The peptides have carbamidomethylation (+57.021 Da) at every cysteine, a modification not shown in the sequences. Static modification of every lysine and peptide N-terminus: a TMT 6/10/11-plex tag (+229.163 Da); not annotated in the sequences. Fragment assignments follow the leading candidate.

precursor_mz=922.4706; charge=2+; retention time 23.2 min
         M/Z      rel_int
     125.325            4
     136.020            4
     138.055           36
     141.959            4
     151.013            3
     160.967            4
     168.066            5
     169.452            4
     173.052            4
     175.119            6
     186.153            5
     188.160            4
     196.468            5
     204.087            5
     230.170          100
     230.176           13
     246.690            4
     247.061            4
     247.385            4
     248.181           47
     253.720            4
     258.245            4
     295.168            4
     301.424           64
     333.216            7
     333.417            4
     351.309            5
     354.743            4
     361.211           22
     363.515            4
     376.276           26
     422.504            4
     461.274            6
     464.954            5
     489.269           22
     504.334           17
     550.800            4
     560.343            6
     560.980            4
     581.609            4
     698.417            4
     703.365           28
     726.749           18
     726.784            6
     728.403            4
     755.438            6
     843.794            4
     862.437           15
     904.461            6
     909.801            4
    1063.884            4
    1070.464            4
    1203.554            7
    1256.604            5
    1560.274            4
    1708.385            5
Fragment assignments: {"376.276": "y1", "504.334": "y2", "698.417": "y4", "755.438": "y5", "1256.604": "y9", "361.211": "b1", "489.269": "b2", "703.365": "b4", "1203.554": "b9", "333.216": "a1", "461.274": "a2", "560.343": "a3", "230.170": "cleaved tag"}
Peptide: MQVDQEEGGHQK - confident
Chemical formula: C71[13C]8H128N20[15N]2O26S
Source protein: Heat shock 70 kDa protein 4L (Hspa4l, P48722)
Measured neutral mass: 1842.927 Da

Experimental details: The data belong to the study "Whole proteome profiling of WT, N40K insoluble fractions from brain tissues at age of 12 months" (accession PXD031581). Organism: Mus musculus. Conditions of this sample: run type: fraction series; material: hippocampus; time: 12 months of age; extract: RIPA-insoluble fraction (8 M urea, 2% SDS); tmt mix: wild type and N40K transgenic; fraction: 30. Proteins were subjected to digestion with trypsin. Acquisition: HCD on Q Exactive HF.